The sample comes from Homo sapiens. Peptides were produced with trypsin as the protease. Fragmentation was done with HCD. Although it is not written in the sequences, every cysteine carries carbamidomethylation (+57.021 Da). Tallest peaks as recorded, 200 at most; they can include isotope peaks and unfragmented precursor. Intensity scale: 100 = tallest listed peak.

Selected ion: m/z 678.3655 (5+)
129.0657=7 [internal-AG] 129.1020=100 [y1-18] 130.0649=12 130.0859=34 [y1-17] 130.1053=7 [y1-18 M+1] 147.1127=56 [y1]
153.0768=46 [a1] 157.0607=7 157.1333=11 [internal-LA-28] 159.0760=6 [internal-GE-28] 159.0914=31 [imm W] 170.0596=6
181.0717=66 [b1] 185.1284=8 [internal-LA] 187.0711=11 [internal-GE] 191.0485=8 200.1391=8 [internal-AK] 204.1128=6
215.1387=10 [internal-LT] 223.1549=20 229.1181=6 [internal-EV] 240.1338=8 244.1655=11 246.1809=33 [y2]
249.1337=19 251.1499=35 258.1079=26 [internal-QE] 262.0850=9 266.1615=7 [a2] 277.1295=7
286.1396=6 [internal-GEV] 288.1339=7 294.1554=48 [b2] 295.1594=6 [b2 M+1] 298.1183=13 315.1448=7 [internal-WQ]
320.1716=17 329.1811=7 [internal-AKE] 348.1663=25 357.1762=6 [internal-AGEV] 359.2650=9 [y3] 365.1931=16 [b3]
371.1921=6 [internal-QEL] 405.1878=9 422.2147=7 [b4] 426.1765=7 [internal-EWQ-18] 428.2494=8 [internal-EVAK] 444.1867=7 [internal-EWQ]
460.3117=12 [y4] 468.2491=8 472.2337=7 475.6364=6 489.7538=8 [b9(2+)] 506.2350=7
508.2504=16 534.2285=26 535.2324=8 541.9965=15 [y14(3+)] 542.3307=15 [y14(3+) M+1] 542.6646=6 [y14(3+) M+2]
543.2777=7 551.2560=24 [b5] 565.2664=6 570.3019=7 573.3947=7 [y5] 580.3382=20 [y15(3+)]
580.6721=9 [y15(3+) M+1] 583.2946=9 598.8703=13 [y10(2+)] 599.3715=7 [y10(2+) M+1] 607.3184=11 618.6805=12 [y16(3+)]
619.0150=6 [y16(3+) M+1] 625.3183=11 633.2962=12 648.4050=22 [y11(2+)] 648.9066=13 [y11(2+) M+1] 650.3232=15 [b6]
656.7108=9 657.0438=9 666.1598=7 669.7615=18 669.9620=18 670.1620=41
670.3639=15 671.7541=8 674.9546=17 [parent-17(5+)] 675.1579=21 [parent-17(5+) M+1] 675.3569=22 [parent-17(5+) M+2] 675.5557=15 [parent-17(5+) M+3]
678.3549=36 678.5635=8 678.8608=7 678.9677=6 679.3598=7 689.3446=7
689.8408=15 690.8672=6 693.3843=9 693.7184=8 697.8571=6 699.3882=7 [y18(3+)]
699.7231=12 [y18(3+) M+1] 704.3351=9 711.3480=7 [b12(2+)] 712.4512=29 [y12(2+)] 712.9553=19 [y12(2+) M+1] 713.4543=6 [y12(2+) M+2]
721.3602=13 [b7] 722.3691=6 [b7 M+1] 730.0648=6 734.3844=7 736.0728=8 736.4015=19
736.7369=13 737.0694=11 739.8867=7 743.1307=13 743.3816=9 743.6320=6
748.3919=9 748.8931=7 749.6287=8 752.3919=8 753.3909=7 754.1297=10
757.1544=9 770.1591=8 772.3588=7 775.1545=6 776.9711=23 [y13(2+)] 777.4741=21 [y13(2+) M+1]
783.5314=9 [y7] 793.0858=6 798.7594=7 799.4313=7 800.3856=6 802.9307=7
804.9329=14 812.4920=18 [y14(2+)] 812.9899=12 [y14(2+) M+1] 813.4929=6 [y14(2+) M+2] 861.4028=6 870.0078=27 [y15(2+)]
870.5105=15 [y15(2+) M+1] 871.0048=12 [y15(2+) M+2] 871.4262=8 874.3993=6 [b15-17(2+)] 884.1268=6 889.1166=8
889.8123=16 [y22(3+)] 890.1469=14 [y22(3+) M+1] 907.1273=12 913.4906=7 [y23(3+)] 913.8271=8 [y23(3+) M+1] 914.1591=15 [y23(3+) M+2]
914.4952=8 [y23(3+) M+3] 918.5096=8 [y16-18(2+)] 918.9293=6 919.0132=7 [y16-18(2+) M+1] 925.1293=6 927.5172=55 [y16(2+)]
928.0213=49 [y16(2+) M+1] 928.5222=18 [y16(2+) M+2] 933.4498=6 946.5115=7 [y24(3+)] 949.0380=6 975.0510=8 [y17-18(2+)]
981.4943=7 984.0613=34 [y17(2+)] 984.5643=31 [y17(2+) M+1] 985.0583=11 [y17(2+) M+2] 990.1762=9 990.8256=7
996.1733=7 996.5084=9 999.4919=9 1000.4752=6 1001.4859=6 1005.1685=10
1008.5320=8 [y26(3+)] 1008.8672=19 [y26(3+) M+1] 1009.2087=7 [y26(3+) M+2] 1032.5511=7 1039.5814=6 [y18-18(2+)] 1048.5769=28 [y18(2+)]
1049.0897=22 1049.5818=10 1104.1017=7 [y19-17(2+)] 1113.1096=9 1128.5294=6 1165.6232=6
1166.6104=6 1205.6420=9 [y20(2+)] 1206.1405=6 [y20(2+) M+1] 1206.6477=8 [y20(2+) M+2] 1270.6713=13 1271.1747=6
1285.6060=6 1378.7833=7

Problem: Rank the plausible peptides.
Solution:
- [Carbamyl]-HLAGEVAKEWQELDDAEKVQREPLLTLVK (almost certain, 99%)

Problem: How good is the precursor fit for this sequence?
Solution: The computed m/z is 678.3640; the error is therefore +2.3 ppm.

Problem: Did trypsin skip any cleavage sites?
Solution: Yes: after K8, K18 and R21 (3 in all).

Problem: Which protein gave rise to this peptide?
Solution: 26S proteasome non-ATPase regulatory subunit 2 (PSMD2, Q13200), residues 161 to 189.

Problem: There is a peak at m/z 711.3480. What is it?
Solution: The m/z 711.3480 peak is b12(2+), meaning the first 12 residues (HLAGEVAKEWQE), charge 2+.